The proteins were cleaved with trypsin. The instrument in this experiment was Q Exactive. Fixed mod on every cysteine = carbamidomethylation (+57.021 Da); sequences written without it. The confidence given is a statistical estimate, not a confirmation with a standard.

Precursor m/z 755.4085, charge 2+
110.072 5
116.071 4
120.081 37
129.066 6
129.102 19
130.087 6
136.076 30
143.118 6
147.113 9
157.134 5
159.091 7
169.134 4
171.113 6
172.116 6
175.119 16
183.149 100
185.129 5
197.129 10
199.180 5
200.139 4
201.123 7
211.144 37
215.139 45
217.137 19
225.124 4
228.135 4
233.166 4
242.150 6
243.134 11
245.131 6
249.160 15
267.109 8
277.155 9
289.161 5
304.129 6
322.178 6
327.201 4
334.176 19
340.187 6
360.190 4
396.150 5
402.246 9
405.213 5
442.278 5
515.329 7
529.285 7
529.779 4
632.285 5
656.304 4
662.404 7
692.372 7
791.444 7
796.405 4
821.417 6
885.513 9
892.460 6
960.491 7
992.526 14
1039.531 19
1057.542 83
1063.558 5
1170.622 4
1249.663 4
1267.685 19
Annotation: 147.113 = y(1), 796.405 = y(6), 992.526 = y(8), 1063.558 = y(9), 277.155 = b(2), 334.176 = b(3), 129.102 = y(1)-H2O, 130.087 = y(1)-NH3, 249.160 = a(2), 120.081 = Imm-F, 136.076 = Imm-Y
Assignment: LYGLAPVCQFLTK 0.98
Mods: only the fixed ones; Formula: C71H112N16O18S; Theoretical neutral mass: 1508.8061 Da; Precursor mass error: -2.4 ppm; Share of listed intensity explained: 22%; Backbone bonds with an ion: 6 of 12; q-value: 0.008; Stretches of unproven order: L1-Y2, P6-V7, C8-T12